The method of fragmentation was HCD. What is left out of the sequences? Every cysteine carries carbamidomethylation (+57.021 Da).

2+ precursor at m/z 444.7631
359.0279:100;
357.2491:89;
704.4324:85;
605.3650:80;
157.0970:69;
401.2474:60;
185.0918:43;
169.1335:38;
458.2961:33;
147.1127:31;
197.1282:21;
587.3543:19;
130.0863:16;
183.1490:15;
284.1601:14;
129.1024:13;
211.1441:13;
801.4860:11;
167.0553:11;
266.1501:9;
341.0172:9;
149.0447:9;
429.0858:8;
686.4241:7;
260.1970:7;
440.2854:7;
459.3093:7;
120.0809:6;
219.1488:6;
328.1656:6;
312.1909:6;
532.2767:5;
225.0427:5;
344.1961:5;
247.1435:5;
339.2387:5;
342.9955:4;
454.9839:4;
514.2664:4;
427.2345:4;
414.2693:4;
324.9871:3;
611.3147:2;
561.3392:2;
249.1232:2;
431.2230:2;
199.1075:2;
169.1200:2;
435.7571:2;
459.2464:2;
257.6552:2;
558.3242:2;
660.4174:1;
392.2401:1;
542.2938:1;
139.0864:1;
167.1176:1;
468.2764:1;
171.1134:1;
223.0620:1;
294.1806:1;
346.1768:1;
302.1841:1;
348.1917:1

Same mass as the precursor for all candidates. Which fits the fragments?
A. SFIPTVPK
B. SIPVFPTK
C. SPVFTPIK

C, i.e. SPVFTPIK.

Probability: 99%
Annotation: 147.11 [y1 +K]; 260.20 [y2 +I]; 357.25 [y3 +P]; 458.30 [y4 +T]; 605.37 [y5 +F]; 704.43 [y6 +V]; 801.49 [y7 +P]; 401.25 [y7^2]; 185.09 [b2 +SP]; 284.16 [b3 +V]; 532.28 [b5 +FT]; 129.10 [y1-H2O]; 130.09 [y1-NH3]; 339.24 [y3-H2O]; 440.29 [y4-H2O]; 587.35 [y5-H2O]; 294.18 [y5-H2O^2]; 686.42 [y6-H2O]; 392.24 [y7-H2O^2]; 266.15 [b3-H2O]; 514.27 [b5-H2O]; 611.31 [b6-H2O]; 157.10 [a2]; 435.76 [precursor-H2O^2]; 169.13 [int(PV-CO)]; 171.11 [int(TP-CO)]; 183.15 [int(PI-CO)]; 197.13 [int(PV)]; 199.11 [int(TP)]; 211.14 [int(PI)]; 219.15 [int(VF-CO)]; 247.14 [int(VF)]; 249.12 [int(FT)]; 312.19 [int(TPI)]; 328.17 [int(FTP-H2O)]; 344.20 [int(PVF)]; 346.18 [int(FTP)]; 348.19 [int(VFT)]; 542.29 [int(PVFTP)]; 120.08 [immonium F]